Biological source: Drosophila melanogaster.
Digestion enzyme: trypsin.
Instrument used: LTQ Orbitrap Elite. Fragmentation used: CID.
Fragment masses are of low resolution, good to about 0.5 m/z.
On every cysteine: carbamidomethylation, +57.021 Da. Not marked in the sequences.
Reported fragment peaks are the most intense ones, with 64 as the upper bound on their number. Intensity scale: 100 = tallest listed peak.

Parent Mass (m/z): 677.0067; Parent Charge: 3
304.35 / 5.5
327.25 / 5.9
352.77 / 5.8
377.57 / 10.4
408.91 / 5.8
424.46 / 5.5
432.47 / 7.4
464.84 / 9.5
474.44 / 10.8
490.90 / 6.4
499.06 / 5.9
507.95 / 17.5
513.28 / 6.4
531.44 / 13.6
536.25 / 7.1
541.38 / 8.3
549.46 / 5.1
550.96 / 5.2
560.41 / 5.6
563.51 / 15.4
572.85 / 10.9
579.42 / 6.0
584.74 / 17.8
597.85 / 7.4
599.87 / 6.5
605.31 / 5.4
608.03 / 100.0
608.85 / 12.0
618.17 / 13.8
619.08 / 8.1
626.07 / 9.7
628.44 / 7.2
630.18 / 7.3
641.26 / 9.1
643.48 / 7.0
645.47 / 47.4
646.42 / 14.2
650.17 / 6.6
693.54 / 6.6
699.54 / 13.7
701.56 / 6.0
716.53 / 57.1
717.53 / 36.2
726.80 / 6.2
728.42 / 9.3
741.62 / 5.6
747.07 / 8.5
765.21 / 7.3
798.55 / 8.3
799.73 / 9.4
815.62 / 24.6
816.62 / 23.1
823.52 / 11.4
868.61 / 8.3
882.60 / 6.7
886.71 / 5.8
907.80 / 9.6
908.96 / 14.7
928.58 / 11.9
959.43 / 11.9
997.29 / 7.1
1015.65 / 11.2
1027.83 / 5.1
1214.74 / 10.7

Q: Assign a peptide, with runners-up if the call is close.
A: {"DPNFINNLSQAVANVQER": 0.99}

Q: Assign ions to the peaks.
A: y2 (304.35); y3 (432.47); y4 (531.44); y5 (645.47); y6 (716.53); y7 (815.62); y8 (886.71); y9++ (507.95); y16++ (908.96); b3 (327.25); b4 (474.44); b6 (701.56); b8 (928.58); b8++ (464.84); b9 (1015.65); b15++ (799.73); y5-NH3 (628.44); y6-NH3 (699.54); y8-H2O (868.61); b10-H2O++ (563.51); y11++ or b11++ (608.03); y7-NH3 or b7-NH3 (798.55); b11 or y11 (1214.74); y5 13C (646.42)